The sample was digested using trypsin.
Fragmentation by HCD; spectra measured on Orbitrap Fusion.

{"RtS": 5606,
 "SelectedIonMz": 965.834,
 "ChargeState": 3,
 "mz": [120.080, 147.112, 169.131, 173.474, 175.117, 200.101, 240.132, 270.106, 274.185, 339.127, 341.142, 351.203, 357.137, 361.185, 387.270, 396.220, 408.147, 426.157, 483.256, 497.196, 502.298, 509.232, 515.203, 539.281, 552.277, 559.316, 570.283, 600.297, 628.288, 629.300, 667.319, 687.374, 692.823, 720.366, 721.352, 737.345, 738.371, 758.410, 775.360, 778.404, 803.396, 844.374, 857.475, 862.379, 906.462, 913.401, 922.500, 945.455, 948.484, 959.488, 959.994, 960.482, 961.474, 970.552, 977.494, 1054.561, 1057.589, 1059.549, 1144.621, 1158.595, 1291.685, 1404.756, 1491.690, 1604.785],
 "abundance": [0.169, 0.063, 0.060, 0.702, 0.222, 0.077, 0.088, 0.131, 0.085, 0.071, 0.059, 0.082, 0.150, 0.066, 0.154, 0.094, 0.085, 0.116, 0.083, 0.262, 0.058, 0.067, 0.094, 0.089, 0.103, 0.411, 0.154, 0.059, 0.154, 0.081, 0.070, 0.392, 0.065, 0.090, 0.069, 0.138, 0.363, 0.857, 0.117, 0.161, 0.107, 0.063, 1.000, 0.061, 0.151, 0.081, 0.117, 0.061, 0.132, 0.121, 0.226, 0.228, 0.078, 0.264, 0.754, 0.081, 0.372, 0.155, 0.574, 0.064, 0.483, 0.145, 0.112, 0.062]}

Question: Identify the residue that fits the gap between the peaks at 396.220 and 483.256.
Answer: The separation is 87.036, consistent with serine (S) at residue mass 87.032.

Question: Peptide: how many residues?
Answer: It contains 30 residues.

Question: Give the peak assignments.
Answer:
m/z 175.117: y1 +R
m/z 274.185: y2 +V
m/z 387.270: y3 +L
m/z 502.298: y4 +D
m/z 559.316: y5 +G
m/z 687.374: y6 +Q
m/z 758.410: y7 +A
m/z 857.475: y8 +V
m/z 970.552: y9 +I
m/z 1057.589: y10 +S
m/z 1144.621: y11 +S
m/z 1291.685: y12 +F
m/z 1404.756: y13 +L
m/z 959.994: y19^2
m/z 200.101: b2 +QA
m/z 396.220: b4 +PV
m/z 483.256: b5 +S
m/z 570.283: b6 +S
m/z 738.371: b8 +PA
m/z 906.462: b10 +PA
m/z 977.494: b11 +A
m/z 1491.690: b17
m/z 1604.785: b18 +L
m/z 552.277: b6-H2O
m/z 720.366: b8-H2O
m/z 721.352: b8-NH3
m/z 959.488: b11-H2O
m/z 960.482: b11-NH3
m/z 240.132: APA internal
m/z 270.106: PGD internal
m/z 341.142: APGD internal
m/z 357.137: PGDS internal
m/z 509.232: PAAPGD internal
m/z 515.203: PGDSSA internal
m/z 539.281: PVSSPA internal
m/z 120.080: immonium F

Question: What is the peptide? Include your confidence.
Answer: QAPVSSPAPAAPGDSSALFSSIVAQGDLVR
Posterior probability: 0.99
Lower-ranked matches: nothing close

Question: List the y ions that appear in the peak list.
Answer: y1, y2, y3, y4, y5, y6, y7, y8, y9, y10, y11, y12, y13 and y19.

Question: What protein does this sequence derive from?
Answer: Bifunctional glutamate/proline--tRNA ligase (H4Q32_011276, A0ABQ8LV66), residues 744 to 773 (other genes whose proteins hold it: 1).

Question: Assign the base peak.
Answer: That peak, m/z 857.475, is y8: the last 8 residues (VAQGDLVR), charge 1+.

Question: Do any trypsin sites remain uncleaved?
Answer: None present.